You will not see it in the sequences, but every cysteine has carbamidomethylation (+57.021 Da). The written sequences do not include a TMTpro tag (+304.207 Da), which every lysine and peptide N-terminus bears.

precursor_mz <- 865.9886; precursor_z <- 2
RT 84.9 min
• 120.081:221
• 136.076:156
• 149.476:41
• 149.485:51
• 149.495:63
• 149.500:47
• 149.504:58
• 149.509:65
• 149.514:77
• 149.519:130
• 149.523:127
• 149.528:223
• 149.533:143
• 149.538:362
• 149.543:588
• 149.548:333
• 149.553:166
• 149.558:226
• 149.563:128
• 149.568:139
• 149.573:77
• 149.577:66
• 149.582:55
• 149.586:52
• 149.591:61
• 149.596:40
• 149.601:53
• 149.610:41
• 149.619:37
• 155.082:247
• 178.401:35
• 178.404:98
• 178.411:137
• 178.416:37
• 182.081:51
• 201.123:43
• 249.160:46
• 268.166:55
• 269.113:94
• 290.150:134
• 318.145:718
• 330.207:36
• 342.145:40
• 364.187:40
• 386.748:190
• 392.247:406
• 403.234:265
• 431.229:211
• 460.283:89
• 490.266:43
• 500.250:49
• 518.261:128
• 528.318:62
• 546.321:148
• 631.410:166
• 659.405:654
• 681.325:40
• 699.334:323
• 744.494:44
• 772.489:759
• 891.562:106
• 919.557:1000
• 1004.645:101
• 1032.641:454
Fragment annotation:
imm(F): 120.081
imm(Y): 136.076
int(PG): 155.082
y1: 182.081
int(LS): 201.123
int(PGI): 268.166
y2: 269.113
int(PGY): 318.145
y3-H2O: 364.187
b1: 392.247
int(IPGY): 431.229
int(PGYLS): 518.261
int(PGIIF): 528.318
b3: 546.321
a4: 631.410
b4: 659.405
y6-H2O: 681.325
y6: 699.334
a5: 744.494
b5: 772.489
a6: 891.562
b6: 919.557
a7: 1004.645
b7: 1032.641
Peptide: SPGIIFIPGYLSY
Match probability: 99%
Mods: only the fixed ones
Formula: C79[13C]7H128N14[15N]2O21
Theoretical neutral mass: 1729.9615 Da
Explained intensity: 57%
Backbone bonds with an ion: 8 of 12
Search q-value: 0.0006
Protein match: Palmitoyl-protein thioesterase ABHD10, mitochondrial (ABHD10, Q9NUJ1)
Location: 75-87
Organism: Homo sapiens
Measured neutral mass: 1729.963 Da
Termini: one end was not made by the enzyme

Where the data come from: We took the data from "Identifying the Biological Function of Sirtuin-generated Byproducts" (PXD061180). Origin (species): Homo sapiens. Recorded for this sample: strain: HCT116; material: cell lysate; extract: soluble fraction after 48-58 °C heat gradient; multiplexed treatments: water control, O-acetyl-ADP-ribose, ADP-ribose, nicotinamide, NAD, AMP (1 mM each). Protein digestion was performed with trypsin. Setup: Orbitrap Fusion Lumos, HCD.